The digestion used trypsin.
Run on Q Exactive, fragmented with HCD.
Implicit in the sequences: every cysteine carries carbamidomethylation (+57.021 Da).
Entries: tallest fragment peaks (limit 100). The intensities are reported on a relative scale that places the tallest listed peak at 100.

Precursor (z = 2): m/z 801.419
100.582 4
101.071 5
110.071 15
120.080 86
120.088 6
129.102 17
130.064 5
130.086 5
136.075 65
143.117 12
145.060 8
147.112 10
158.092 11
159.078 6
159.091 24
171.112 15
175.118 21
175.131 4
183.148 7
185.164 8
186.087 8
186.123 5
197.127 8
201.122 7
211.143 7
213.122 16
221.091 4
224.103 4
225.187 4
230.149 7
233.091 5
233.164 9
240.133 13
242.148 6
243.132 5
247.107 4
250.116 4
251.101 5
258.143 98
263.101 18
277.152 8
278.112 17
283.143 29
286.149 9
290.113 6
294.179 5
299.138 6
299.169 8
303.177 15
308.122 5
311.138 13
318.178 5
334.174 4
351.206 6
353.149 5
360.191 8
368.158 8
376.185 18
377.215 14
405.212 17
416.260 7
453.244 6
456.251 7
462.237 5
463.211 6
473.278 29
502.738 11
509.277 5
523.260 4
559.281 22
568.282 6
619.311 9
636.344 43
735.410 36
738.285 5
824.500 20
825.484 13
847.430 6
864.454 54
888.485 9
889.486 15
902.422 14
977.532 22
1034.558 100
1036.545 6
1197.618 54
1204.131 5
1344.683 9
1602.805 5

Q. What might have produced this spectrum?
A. SGLFYGLEVYGIQR [secure, 99%]

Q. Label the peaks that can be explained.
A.
101.071: imm. Q
120.080: imm. F
136.075: imm. Y
143.117: int GL-CO
145.060: b(2)
158.092: y(1)-NH3
171.112: int GL
175.118: y(1)
221.091: int YG
230.149: a(3)
240.133: b(3)-H2O
242.148: int IQ
243.132: int LE
258.143: b(3)
283.143: int FY-CO
286.149: y(2)-NH3
299.169: int GIQ
303.177: y(2)
311.138: int FY
318.178: int GLF
334.174: int YGL
368.158: int FYG
377.215: a(4)
405.212: b(4)
416.260: y(3)
456.251: y(4)-NH3
473.278: y(4)
619.311: y(5)-NH3
636.344: y(5)
735.410: y(6)
847.430: y(7)-NH3
864.454: y(7)
977.532: y(8)
1034.558: y(9)
1197.618: y(10)
1344.683: y(11)

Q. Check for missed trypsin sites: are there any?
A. No.

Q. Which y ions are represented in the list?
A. y1, y2, y3, y4, y5, y6, y7, y8, y9, y10 and y11.